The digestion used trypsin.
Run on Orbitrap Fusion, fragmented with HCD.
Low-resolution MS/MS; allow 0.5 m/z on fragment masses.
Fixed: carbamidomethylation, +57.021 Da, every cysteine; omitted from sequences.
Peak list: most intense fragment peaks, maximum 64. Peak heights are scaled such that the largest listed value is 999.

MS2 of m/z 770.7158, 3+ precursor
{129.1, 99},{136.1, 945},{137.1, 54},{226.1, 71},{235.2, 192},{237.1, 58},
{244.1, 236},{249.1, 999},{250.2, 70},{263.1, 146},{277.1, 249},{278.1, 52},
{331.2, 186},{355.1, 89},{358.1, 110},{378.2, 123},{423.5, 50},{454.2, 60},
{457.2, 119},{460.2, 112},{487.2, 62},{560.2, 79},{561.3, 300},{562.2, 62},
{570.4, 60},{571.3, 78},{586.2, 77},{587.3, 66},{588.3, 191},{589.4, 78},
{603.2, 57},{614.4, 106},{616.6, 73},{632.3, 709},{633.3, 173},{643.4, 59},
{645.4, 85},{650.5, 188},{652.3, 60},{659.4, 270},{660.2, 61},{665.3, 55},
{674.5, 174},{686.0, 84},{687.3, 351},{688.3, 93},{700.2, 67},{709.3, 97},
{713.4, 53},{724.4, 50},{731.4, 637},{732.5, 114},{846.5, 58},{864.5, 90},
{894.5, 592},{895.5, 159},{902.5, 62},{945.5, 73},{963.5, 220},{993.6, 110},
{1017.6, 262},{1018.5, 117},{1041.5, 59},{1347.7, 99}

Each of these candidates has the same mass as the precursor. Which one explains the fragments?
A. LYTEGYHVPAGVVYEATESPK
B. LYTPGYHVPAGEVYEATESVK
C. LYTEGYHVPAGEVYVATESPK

Answer: C, LYTEGYHVPAGEVYVATESPK. Matched b and y fragment ions: 14 for A, 4 for B and 18 for C.

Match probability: 0.99
Peaks accounted for: 244.1: y2, 331.2: y3, 460.2: y4, 561.3: y5, 632.3: y6, 731.4: y7, 894.5: y8, 993.6: y9, 1347.7: y13, 674.5: y13^2, 902.5: y17^2, 1017.6: y19^2, 277.1: b2, 378.2: b3, 864.5: b7, 963.5: b8, 659.4: b12^2, 129.1: y1-18, 226.1: y2-18, 713.4: y7-18, 665.3: y13-18^2, 846.5: b7-18, 945.5: b8-18, 650.5: b12-18^2, 249.1: a2, 709.3: b6-18 or b13^2, 136.1: imm Y, 562.2: y5 13C, 633.3: y6 13C, 732.5: y7 13C, 895.5: y8 13C